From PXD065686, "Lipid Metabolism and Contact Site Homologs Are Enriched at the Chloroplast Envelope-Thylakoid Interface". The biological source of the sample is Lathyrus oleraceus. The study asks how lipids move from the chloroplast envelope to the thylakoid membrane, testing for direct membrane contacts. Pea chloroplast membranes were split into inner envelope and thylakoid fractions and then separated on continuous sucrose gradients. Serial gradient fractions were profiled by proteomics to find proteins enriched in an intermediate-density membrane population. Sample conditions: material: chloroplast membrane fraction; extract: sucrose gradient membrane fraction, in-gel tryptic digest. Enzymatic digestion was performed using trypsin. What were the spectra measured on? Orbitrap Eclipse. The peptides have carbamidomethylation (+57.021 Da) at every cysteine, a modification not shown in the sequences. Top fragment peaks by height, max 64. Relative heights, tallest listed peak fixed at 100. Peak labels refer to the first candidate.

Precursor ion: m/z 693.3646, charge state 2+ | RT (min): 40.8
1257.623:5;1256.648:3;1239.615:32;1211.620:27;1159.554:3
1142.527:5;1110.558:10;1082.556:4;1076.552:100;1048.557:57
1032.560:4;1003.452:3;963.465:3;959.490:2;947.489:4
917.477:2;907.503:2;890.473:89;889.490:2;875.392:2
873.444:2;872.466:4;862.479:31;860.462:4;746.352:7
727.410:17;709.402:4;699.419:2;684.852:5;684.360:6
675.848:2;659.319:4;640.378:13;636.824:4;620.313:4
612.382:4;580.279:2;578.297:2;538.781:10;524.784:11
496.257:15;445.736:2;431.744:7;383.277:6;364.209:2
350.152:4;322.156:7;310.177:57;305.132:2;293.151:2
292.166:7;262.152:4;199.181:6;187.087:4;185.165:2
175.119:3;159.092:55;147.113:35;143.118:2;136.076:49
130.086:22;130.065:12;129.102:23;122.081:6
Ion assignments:
- y1-H2O, 129.102
- y1-NH3, 130.086
- imm. Y, 136.076
- y1, 147.113
- imm. W, 159.092
- a2, 199.181
- y2-H2O, 292.166
- y2-NH3, 293.151
- y2, 310.177
- internal YW-CO, 322.156
- internal YW, 350.152
- b6²⁺, 364.209
- b3, 383.277
- b7²⁺, 445.736
- y3, 496.257
- b8²⁺, 538.781
- y8²⁺, 580.279
- a5, 612.382
- b9²⁺, 620.313
- y9²⁺, 636.824
- b5, 640.378
- y4, 659.319
- precursor-H2O²⁺, 684.360
- precursor-NH3²⁺, 684.852
- a6, 699.419
- b6-H2O, 709.402
- b6, 727.410
- y5, 746.352
- a7, 862.479
- b7-H2O, 872.466
- b7-NH3, 873.444
- y6, 875.392
- b7, 890.473
- y7, 1003.452
- a8, 1048.557
- b8, 1076.552
- y8-NH3, 1142.527
- y8, 1159.554
- a9, 1211.620
- b9, 1239.615
Matches:
* ILRQESYWYK	0.99
Calculated mass: 1384.7139 Da | Share of listed intensity explained: 88% | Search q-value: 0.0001 | Source protein: Uncharacterized protein (KIW84_061780, A0A9D4W584) | Location: 91-100 | Order taken from the database: none